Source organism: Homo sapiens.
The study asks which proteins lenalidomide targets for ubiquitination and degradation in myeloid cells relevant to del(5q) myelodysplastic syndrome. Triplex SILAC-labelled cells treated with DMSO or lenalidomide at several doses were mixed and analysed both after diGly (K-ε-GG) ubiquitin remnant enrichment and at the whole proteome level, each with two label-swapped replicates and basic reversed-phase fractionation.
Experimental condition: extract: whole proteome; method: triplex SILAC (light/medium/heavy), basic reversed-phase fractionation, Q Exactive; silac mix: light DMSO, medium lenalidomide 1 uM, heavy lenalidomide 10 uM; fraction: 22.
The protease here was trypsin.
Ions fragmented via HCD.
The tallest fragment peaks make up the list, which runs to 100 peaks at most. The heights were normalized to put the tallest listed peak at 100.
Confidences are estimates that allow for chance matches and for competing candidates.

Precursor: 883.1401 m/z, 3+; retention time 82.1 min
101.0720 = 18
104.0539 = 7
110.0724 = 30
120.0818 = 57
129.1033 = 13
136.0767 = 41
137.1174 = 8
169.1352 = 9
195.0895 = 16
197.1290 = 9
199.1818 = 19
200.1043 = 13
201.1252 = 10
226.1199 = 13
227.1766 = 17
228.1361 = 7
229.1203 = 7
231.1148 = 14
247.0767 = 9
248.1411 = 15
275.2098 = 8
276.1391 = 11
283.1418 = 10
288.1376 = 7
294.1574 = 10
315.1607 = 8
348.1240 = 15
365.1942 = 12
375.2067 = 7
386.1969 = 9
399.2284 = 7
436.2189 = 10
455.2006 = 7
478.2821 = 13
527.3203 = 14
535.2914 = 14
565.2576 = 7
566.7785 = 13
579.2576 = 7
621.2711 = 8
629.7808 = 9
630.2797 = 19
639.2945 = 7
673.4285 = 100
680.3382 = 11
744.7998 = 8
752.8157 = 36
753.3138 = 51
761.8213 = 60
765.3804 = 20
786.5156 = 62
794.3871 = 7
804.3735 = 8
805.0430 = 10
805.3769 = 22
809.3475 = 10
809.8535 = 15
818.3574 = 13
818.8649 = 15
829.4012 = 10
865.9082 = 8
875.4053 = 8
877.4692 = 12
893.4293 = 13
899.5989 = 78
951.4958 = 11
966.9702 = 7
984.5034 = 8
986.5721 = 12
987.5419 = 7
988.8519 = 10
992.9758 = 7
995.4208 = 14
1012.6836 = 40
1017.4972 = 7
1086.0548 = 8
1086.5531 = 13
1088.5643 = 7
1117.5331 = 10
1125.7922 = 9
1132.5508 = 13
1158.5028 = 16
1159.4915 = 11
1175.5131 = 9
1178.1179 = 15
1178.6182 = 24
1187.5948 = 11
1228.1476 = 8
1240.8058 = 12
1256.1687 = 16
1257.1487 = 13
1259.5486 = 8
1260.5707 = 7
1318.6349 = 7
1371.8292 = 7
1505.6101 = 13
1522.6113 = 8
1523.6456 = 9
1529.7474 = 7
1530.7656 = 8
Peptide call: QFVEAHADNYTMDLLILPTSLKK
Confidence: near certain, 99%
Elemental formula: C120H191N29O36S; Mass error: +9.7 ppm; Intensity explained: 64%; Backbone bonds with an ion: 11 of 22; Protein: NEDD4-binding protein 1 (N4BP1, O75113); Position in protein: 162-184; Neutral mass: 2646.398 Da; Residues whose order the peaks leave open: Q1-F2, E4-Y10, P18-L21
Peak labels:
mz,ion
275.2098,y2 +KK
673.4285,y6
786.5156,y7 +L
899.5989,y8 +I
1012.6836,y9 +L
1240.8058,y11 +DL
1371.8292,y12 +M
276.1391,b2 +QF
375.2067,b3 +V
1175.5131,b10
1522.6113,b13 +TMD
761.8213,b13 2+
818.3574,b14 2+ +L
129.1033,y1-H2O
1178.1179,y21-NH3 2+
765.3804,b7-H2O
995.4208,b9-NH3
1158.5028,b10-NH3
579.2576,b10-H2O 2+
1259.5486,b11-NH3
629.7808,b11-H2O 2+
630.2797,b11-NH3 2+
1505.6101,b13-NH3
752.8157,b13-H2O 2+
753.3138,b13-NH3 2+
809.3475,b14-H2O 2+
809.8535,b14-NH3 2+
865.9082,b15-H2O 2+
101.0720,a1
248.1411,a2
877.4692,p-NH3 3+
199.1818,int LL-CO
201.1252,int SL
227.1766,int LL
229.1203,int VE
247.0767,int MD
348.1240,int TMD
399.2284,int LPTS
527.3203,int PTSLK
104.0539,imm(M)
110.0724,imm(H)
120.0818,imm(F)
136.0767,imm(Y)
818.8649,b14 2+ isotope
1178.6182,y21-NH3 2+ isotope